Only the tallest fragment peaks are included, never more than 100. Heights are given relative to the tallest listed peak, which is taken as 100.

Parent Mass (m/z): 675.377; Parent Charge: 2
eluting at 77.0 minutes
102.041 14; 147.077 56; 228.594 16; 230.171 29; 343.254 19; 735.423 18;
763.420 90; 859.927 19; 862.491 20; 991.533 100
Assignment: [+229.1629]-LGFSEVELVQ
Estimated probability: 99%
Modified residues: a TMT 6/10/11-plex tag on the N-terminus; Molecular formula: C59[13C]4H101N12[15N]O19; Calculated monoisotopic mass: 1348.7441 Da; Bonds covered: 5 of 9; Termini: one end was not made by the enzyme; Order taken from the database: G2-E5, L8-V9
Peak assignments: 147.077 is y(1)+, 343.254 is b(1)+, 763.420 is b(5)+, 862.491 is b(6)+, 991.533 is b(7)+, 735.423 is a(5)+, 230.171 is intact tag

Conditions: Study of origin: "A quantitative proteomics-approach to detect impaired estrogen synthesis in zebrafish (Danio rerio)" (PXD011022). Sample: Danio rerio. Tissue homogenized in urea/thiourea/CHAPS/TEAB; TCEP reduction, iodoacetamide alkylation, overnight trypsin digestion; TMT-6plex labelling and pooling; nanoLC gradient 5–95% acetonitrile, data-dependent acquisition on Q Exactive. Recorded for this sample: material: testis; time: 21 days exposure. Protein digestion was performed with trypsin. Spectra were acquired on Q Exactive.